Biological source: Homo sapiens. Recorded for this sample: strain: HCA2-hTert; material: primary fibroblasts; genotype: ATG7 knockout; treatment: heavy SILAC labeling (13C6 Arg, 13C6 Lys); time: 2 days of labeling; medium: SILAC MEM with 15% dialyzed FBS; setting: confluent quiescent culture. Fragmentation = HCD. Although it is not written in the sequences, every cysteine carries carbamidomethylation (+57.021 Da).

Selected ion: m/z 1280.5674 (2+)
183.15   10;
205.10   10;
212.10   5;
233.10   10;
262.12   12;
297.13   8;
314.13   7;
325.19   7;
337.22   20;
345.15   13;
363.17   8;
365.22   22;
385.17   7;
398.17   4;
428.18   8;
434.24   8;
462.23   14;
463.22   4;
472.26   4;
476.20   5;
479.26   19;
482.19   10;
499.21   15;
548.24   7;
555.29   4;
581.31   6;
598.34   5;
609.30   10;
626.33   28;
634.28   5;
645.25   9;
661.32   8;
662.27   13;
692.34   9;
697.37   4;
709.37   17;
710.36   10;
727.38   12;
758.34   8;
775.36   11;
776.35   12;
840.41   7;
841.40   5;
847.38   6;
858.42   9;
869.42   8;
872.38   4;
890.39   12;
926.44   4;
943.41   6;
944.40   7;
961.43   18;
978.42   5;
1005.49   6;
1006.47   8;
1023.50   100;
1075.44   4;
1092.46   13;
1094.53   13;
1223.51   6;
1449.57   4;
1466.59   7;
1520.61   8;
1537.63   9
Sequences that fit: {"NPTDAYLDAMMNEAPGPINFTMF": "99%"}
Modifications: none | Elemental formula: C113H166N26O36S3 | Error: +3.2 ppm | Matched intensity: 73% | Bonds covered: 15 of 22 | Source protein: Myosin regulatory light chain 12B (MYL12B, O14950) | Protein positions: 64-86
Labelled peaks: {"205.10": "int. TM-CO", "212.10": "b2", "233.10": "int. TM", "262.12": "int. NF", "297.13": "y2", "314.13": "int. PTD", "325.19": "int. PIN", "345.15": "int. NFT-H2O", "363.17": "int. NFT", "365.22": "int. PGPI", "385.17": "int. PTDA", "398.17": "y3", "428.18": "b4", "472.26": "int. PINF", "479.26": "int. PGPIN", "482.19": "b5-NH3", "499.21": "b5", "548.24": "int. PTDAY", "626.33": "int. PGPINF", "634.28": "a6", "645.25": "b6-NH3", "661.32": "int. PTDAYL", "662.27": "b6", "758.34": "b7-NH3", "775.36": "b7", "869.42": "y7", "872.38": "b8-H2O", "890.39": "b8", "926.44": "y8", "943.41": "b9-H2O", "944.40": "b9-NH3", "961.43": "b9", "1005.49": "y9-H2O", "1006.47": "y9-NH3", "1023.50": "y9", "1075.44": "b10-NH3", "1092.46": "b10", "1094.53": "y10", "1223.51": "b11", "1449.57": "b13-NH3", "1466.59": "b13", "1520.61": "b14-NH3", "1537.63": "b14"}